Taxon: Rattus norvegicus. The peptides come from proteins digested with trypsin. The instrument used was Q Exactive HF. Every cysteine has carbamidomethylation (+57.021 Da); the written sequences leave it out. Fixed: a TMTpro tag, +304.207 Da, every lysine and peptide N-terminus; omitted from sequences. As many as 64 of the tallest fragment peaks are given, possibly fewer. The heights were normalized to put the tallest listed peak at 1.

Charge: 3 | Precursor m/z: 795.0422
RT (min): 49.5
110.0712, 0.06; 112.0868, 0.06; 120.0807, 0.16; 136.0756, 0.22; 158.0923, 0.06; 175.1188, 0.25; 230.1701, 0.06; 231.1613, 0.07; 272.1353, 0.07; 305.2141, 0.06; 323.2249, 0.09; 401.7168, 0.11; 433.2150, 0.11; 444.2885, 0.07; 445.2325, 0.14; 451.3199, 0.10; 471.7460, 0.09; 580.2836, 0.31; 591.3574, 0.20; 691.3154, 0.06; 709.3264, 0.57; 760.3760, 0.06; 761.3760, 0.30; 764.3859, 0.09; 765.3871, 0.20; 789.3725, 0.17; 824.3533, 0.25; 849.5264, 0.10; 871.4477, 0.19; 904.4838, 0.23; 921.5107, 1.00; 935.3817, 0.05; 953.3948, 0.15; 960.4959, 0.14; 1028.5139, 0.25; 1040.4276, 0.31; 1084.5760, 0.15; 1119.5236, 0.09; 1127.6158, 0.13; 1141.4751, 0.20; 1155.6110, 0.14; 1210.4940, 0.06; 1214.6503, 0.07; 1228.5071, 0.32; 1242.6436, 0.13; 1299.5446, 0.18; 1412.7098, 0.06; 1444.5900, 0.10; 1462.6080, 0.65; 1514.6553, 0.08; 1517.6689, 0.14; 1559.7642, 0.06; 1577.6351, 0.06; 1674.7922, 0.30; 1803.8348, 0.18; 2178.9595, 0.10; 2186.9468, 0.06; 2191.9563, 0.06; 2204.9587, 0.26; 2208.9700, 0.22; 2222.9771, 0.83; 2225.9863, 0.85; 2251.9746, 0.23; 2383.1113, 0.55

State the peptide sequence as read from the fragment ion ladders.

The neutral mass of the precursor (m/z 795.0422, 3+) is 2382.105 Da.

y ladder as read from the C-terminus, with water plus a proton (19.018) as the base:
y1 175.1188: +156.1010 = R
y(n) 433.2150: +258.0962 = possibly E + E
y(n) 580.2836: +147.0686 = F
y(n) 709.3264: +129.0428 = E
y(n) 824.3533: +115.0269 = D
y(n) 953.3948: +129.0415 = E
y(n) 1040.4276: +87.0328 = S
y(n) 1141.4751: +101.0475 = T
y(n) 1228.5071: +87.0320 = S
y(n) 1299.5446: +71.0375 = A
y(n) 1462.6080: +163.0634 = Y
y(n) 1577.6351: +115.0271 = D
Remainder from the last y ion to MH+: 805.48 = a gap, not read here

From the N-terminus, the b series, with one proton (1.007) as its origin:
b(n) 921.5107: +920.5034 = a gap, not read here
b(n) 1084.5760: +163.0653 = Y
b(n) 1155.6110: +71.0350 = A
b(n) 1242.6436: +87.0326 = S
b(n) 1559.7642: +317.1206 = tentatively M + W, order unknown
b(n) 1674.7922: +115.0280 = D
b(n) 1803.8348: +129.0426 = E

Partial sequence: <805.48>DYASTSEDEF<258.0962>R.

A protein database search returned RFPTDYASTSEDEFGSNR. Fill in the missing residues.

805.48: [TMTpro]-RFPT, 805.477 by calculation
258.0962: GSN, 258.096 by calculation
Whole peptide: calculated 2382.105 Da, measured 2382.105.

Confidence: confident, 99%
Matched peaks:
- Imm-R-NH3, 112.0868
- Imm-F, 120.0807
- Imm-Y, 136.0756
- y(1)-NH3, 158.0923
- y(1), 175.1188
- b(1)++, 231.1613
- y(2)-NH3, 272.1353
- whole tag, 305.2141
- y(4), 433.2150
- y(5), 580.2836
- b(2)-NH3, 591.3574
- y(6)-H2O, 691.3154
- y(6), 709.3264
- precursor-NH3+++, 789.3725
- y(7), 824.3533
- b(5)-NH3, 904.4838
- b(5), 921.5107
- y(8)-H2O, 935.3817
- y(8), 953.3948
- y(9), 1040.4276
- b(6), 1084.5760
- a(7), 1127.6158
- y(10), 1141.4751
- b(7), 1155.6110
- y(11)-H2O, 1210.4940
- a(8), 1214.6503
- y(11), 1228.5071
- b(8), 1242.6436
- y(12), 1299.5446
- b(10)-H2O, 1412.7098
- y(13)-H2O, 1444.5900
- y(13), 1462.6080
- b(11), 1559.7642
- y(14), 1577.6351
- b(12), 1674.7922
- b(13), 1803.8348
- b(17)-NH3, 2191.9563
- precursor, 2383.1113